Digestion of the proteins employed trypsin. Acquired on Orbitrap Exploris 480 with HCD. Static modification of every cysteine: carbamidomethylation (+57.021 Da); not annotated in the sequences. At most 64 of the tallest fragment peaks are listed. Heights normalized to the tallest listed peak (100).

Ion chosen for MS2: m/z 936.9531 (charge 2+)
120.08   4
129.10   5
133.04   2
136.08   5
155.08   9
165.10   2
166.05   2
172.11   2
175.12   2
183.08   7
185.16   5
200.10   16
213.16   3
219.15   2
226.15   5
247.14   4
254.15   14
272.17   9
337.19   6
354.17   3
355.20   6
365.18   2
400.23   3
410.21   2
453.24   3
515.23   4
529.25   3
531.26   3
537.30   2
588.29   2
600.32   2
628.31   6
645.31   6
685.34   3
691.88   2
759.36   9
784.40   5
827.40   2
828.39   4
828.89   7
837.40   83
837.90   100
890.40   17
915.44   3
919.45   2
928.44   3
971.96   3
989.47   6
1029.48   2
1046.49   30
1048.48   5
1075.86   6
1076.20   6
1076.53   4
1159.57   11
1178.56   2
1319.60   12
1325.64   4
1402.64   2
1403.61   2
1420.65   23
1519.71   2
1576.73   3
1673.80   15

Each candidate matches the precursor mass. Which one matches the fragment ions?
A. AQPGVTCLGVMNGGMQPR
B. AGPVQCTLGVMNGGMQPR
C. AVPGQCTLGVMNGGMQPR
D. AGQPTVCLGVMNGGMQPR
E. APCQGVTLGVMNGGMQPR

(A)

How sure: 0.99
Fragment assignments: 133.04 is imm(C(cam)), 155.08 is int. PG, 172.11 is a2, 175.12 is y1, 183.08 is b2-NH3, 200.10 is b2, 254.15 is int. PGV, 272.17 is y2, 354.17 is b4, 355.20 is int. PGVT, 400.23 is y3, 453.24 is b5, 515.23 is int. PGVTC, 588.29 is y5, 628.31 is int. PGVTCL, 645.31 is y6, 759.36 is y7, 827.40 is b8, 828.39 is y16-H2O++, 828.89 is y16-NH3++, 837.40 is y16++, 837.90 is y16++ isotope, 890.40 is y8, 989.47 is y9, 1046.49 is y10, 1159.57 is y11, 1319.60 is y12, 1402.64 is y13-H2O, 1403.61 is y13-NH3, 1420.65 is y13, 1519.71 is y14, 1576.73 is y15, 1673.80 is y16